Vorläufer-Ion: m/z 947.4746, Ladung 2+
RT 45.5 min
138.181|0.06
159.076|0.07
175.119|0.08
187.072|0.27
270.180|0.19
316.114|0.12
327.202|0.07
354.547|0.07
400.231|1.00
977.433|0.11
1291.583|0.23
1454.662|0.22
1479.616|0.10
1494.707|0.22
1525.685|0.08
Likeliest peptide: LGVVAYGEKGEEFDPQR
Estimated probability: 90%
Also possible: none found
PTMs: none
Chemical formula: C84H128N22O28
Backbone bonds with an ion: 7 of 16
Order taken from the database: L1-V3, G7-K9, G10-D14, P15-Q16
Peak labels:
138.181|0.06 [none]
159.076|0.07 [int. GE-CO]
175.119|0.08 [y1]
187.072|0.27 [int. GE]
270.180|0.19 [b3]
316.114|0.12 [int. GEE]
327.202|0.07 [int. GVVA]
354.547|0.07 [none]
400.231|1.00 [y3]
977.433|0.11 [y8]
1291.583|0.23 [y11]
1454.662|0.22 [y12]
1479.616|0.10 [none]
1494.707|0.22 [b14]
1525.685|0.08 [y13]

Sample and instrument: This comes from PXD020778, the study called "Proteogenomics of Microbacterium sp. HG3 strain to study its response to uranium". The biological material was derived from Microbacterium sp. Experimental condition: strain: HG3. The proteins were cleaved with trypsin. Mass spectrometer used: Q Exactive HF.